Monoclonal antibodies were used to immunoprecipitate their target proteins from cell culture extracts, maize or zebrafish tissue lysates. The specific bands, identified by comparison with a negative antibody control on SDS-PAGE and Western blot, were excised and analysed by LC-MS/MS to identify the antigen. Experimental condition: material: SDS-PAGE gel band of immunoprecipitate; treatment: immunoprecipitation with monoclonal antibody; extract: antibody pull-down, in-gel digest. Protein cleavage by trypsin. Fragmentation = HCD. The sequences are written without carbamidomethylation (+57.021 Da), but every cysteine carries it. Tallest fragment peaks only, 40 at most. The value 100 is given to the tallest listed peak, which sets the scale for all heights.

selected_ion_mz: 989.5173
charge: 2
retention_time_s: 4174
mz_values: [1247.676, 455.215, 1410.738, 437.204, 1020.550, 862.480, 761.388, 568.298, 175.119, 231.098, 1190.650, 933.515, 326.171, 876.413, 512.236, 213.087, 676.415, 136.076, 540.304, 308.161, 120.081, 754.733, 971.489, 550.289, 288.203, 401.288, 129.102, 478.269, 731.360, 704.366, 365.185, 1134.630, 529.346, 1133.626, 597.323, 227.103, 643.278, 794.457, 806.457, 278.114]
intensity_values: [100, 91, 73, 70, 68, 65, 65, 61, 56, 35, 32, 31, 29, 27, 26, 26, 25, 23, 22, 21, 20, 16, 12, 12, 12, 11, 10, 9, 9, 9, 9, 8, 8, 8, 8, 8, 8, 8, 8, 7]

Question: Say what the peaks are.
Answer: 175.119 = y1 +R | 288.203 = y2 +I | 401.288 = y3 +L | 529.346 = y4 +Q | 676.415 = y5 +F | 862.480 = y7 +GE | 933.515 = y8 +A | 1020.550 = y9 +S | 1133.626 = y10 +L | 1190.650 = y11 +G | 1247.676 = y12 +G | 1410.738 = y13 +Y | 326.171 = b3 +[-17.0265]-QLT | 455.215 = b4 +E | 568.298 = b5 +I | 731.360 = b6 +Y | 308.161 = b3-18 | 437.204 = b4-18 | 550.289 = b5-18 | 540.304 = a5 | 213.087 = int(TE-18) | 231.098 = int(TE) | 278.114 = int(YGG) | 120.081 = immonium F | 136.076 = immonium Y | 1134.630 = y10 M+1

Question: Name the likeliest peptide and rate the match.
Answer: [-17.0265]-QLTEIYGGLSAGEFQLIR
Posterior probability: 0.99
Not ruled out: none close

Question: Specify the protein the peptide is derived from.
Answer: Protein OSCP1 (OSCP1, Q8WVF1, Homo sapiens), residues 152 to 169.

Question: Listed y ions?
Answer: y1, y2, y3, y4, y5, y7, y8, y9, y10, y11, y12 and y13.